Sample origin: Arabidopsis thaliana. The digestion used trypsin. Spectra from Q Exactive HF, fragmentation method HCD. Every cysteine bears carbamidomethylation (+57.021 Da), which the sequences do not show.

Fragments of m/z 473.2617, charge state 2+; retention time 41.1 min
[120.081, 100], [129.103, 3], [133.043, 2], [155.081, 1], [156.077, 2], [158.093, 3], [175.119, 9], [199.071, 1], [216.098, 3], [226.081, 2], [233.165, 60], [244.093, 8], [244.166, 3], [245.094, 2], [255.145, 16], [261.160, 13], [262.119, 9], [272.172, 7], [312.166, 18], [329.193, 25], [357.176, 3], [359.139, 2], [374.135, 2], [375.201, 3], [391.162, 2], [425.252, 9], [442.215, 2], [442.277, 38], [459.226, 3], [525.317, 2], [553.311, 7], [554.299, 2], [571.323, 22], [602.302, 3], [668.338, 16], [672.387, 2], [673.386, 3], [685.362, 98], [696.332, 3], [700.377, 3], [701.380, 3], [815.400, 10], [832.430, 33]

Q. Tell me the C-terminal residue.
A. R = arginine.

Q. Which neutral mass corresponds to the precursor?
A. It is 944.509 Da, since (m/z − 1.00728) × 2 gives that value.

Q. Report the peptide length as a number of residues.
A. Length: 8 residues.

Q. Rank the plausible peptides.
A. IFNEVAPR - 0.99

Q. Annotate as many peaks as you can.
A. 120.081 imm(F) | 685.362 y6 | 233.165 a2 | 442.277 y4 | 832.430 y7 | 571.323 y5 | 255.145 y2-NH3 | 668.338 y6-NH3 | 261.160 b2 | 815.400 y7-NH3 | 175.119 y1 | 425.252 y4-NH3 | 262.119 internal-FN | 244.093 internal-NE | 553.311 y5-H2O | 272.172 y2 | 158.093 y1-NH3 | 375.201 b3 | 216.098 internal-NE-CO | 391.162 internal-FNE | 226.081 internal-NE-H2O

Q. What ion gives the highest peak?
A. What appears at m/z 120.081 is imm(F), namely the immonium ion of phenylalanine.

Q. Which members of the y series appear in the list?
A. y1, y2, y4, y5, y6 and y7.

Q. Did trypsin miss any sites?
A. None present.

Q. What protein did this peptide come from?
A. (thale cress) hypothetical protein (AT9943_LOCUS6633, A0A7G2E847), residues 239 to 246.